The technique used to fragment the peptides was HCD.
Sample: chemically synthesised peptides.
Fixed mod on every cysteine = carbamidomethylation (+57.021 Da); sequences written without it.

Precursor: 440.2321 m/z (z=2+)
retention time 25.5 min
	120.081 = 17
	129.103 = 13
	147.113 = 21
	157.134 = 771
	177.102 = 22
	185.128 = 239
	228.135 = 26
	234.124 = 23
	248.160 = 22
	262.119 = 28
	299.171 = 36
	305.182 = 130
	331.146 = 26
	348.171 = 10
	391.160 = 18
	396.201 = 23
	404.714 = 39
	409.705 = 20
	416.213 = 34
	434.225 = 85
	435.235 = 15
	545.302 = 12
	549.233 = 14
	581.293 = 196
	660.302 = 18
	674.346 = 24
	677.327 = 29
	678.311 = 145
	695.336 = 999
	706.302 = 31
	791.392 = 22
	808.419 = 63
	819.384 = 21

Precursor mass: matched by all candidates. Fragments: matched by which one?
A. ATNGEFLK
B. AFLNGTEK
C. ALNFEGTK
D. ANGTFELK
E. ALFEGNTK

It is C, ALNFEGTK.

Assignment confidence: high
Peak annotations: 695.336 = y6; 157.134 = a2; 185.128 = b2; 581.293 = y5; 678.311 = y6-17; 305.182 = y3; 434.225 = y4; 808.419 = y7; 404.714 = y7(2+); 299.171 = b3; 416.213 = y4-18; 677.327 = y6-18; 262.119 = int. NF; 228.135 = int. LN; 234.124 = int. NF-28; 396.201 = y7-17(2+); 791.392 = y7-17; 248.160 = y2; 147.113 = y1; 391.160 = int. NFE; 120.081 = immonium F; 129.103 = y1-18; 348.171 = y6(2+)